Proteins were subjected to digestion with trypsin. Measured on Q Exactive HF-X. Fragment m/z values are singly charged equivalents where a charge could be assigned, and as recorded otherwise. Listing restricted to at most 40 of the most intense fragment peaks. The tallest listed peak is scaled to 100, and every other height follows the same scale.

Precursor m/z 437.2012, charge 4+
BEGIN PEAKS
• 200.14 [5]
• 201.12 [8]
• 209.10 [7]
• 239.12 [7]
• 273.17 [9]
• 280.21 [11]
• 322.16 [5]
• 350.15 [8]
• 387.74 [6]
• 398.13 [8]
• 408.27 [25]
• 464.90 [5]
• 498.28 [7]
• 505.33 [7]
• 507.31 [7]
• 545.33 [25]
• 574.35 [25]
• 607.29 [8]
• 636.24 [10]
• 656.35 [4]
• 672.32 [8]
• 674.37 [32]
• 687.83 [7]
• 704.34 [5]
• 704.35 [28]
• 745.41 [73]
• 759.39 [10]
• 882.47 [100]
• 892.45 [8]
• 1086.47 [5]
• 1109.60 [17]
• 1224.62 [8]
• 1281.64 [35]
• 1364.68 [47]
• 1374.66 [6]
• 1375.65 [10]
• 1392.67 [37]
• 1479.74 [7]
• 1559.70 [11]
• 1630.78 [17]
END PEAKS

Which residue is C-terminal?
Arginine, written R.

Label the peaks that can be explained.
* 209.10 = int(HA)
* 273.17 = y4^2
* 280.21 = y2
* 408.27 = y3
* 498.28 = y8^2
* 545.33 = y4
* 656.35 = y5-H2O
* 674.37 = y5
* 745.41 = y6
* 882.47 = y7
* 1109.60 = y9
* 1224.62 = y10
* 1281.64 = y11
* 1364.68 = y12-H3PO4
* 1559.70 = y13

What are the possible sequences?
WPT[Phospho]GDNIHAEHQVR[Label:13C(6)] (99%)